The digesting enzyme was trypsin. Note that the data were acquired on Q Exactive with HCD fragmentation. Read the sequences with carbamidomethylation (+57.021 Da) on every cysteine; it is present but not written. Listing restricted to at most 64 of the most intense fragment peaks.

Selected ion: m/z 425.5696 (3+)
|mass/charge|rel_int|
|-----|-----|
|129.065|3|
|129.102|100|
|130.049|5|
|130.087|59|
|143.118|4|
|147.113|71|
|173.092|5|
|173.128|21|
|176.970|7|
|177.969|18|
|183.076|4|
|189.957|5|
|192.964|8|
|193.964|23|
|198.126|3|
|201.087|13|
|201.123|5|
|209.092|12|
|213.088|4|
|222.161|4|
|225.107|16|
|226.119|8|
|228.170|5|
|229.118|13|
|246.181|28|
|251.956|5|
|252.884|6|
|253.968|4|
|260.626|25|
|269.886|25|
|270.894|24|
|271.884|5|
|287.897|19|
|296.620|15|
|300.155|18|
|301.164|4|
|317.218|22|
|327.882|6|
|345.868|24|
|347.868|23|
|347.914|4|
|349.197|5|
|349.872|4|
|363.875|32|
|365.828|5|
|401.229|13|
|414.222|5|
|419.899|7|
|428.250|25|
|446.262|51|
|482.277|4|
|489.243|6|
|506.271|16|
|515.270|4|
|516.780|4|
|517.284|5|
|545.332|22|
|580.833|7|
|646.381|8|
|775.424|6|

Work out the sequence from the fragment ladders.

The precursor ion (m/z 425.5696, charge 3+) has a neutral mass of 1273.687 Da.

The y series goes from the C-terminus, and its starting value is water plus a proton (19.018):
y1 147.113: +128.095 = K
y2 246.181: +99.068 = V
y3 317.218: +71.037 = A
y4 446.262: +129.044 = E
y5 545.332: +99.070 = V
y6 646.381: +101.049 = T
y7 775.424: +129.043 = E
What remains between the final y ion and the whole peptide (MH+)? 499.27 = unidentified residues

These steps get as far as {499.27}ETVEAVK, leaving the gaps open.

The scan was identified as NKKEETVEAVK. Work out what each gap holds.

499.27 = NKKE (calculated 499.275)
The peptide's calculated mass is 1273.688 Da.

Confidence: firm, 99%
Ion assignments: y1-H2O (129.102) | y1-NH3 (130.087) | y1 (147.113) | b2-NH3 (226.119) | y2-H2O (228.170) | y2 (246.181) | int. VEA (300.155) | y3 (317.218) | precursor-NH3+++ (419.899) | y4-H2O (428.250) | y4 (446.262) | b4-H2O (482.277) | b9++ (515.270) | y9++ (516.780) | y9++ iso1 (517.284) | y5 (545.332) | y10++ (580.833) | y6 (646.381) | y7 (775.424)